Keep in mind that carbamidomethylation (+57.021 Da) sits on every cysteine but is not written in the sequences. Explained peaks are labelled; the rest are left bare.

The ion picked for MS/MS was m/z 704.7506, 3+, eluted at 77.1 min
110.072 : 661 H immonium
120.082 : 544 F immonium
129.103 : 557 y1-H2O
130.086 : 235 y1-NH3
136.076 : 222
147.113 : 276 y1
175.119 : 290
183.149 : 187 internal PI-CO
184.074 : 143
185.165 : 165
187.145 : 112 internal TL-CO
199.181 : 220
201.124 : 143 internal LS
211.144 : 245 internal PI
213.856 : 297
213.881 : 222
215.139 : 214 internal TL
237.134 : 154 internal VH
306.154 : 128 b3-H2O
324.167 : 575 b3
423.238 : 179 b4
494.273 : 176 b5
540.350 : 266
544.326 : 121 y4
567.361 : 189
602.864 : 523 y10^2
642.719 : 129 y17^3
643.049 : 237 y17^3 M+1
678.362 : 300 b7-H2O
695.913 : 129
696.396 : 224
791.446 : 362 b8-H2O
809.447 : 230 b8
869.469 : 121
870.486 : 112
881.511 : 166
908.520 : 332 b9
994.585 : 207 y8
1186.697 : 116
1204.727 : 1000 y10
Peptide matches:
1. SVHVATTLVPILSHILFHK 0.99
Modifications: none; Precursor error: +2.1 ppm; Bond coverage: 9 of 18; From protein: Transmembrane protein 97 (tmem97, A0A8M1P2L7); Location: 100-118; Organism: Danio rerio; Precursor neutral mass: 2111.230 Da; Residues the ladder does not order: S1-V2, T6-L8, P10-I11, L12-I15, L16-H18

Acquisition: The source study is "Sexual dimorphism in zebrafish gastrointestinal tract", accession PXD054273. Species sampled: Danio rerio. Recorded for this sample: material: gastrointestinal tract. Proteolytic enzyme: trypsin. Instrument = Q Exactive HF; fragmentation = HCD.